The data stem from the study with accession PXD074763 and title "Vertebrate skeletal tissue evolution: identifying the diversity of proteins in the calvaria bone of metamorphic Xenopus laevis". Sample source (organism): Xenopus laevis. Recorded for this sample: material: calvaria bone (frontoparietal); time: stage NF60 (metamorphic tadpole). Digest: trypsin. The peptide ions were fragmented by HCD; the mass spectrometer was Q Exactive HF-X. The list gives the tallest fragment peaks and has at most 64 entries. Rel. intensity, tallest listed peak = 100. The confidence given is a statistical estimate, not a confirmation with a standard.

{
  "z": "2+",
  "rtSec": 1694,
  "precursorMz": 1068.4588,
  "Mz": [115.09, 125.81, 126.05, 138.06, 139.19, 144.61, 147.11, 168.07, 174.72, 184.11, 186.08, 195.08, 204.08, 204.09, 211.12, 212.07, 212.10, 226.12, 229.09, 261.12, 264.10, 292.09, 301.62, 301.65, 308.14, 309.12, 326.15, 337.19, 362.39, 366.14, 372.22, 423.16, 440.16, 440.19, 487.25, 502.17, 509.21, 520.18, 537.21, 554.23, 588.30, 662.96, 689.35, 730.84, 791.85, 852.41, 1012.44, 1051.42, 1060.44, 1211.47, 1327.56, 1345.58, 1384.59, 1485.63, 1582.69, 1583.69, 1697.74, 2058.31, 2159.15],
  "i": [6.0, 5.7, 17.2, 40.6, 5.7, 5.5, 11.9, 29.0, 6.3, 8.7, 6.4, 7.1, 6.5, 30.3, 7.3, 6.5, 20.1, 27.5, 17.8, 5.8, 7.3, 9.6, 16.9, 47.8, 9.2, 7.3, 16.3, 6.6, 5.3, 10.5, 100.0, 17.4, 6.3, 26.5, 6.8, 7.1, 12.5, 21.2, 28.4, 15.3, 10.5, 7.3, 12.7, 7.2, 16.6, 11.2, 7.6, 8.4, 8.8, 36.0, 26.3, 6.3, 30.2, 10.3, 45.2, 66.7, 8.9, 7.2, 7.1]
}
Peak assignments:
| m/z | ion |
|---|---|
| 147.11 | y1 +K |
| 372.22 | y3 +PQ |
| 487.25 | y4 +D |
| 588.30 | y5 +T |
| 689.35 | y6 +T |
| 852.41 | y7 +Y |
| 1012.44 | y8 +C[Carbamidomethyl] |
| 1327.56 | y10 +PW[Dioxidation] |
| 1384.59 | y11 +G |
| 1485.63 | y12 +T |
| 1582.69 | y13 +P |
| 791.85 | y13^2 |
| 212.10 | b2 +NP |
| 326.15 | b3 +N |
| 440.19 | b4 +N |
| 554.23 | b5 +N |
| 195.08 | b2-17 |
| 308.14 | b3-18 |
| 309.12 | b3-17 |
| 423.16 | b4-17 |
| 537.21 | b5-17 |
| 184.11 | a2 |
| 226.12 | internal PQ |
| 229.09 | internal NN |
| 1583.69 | y13 13C |
Best hit: NPNNNPTGPW[Dioxidation]C[Carbamidomethyl]YTTDPQK
Confidence: high
Monoisotopic mass: 2134.9014 Da; Error: +0.8 ppm; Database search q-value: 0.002; Neutral mass: 2134.903 Da; Stretches of unproven order: N1-P2, P9-W10, P16-Q17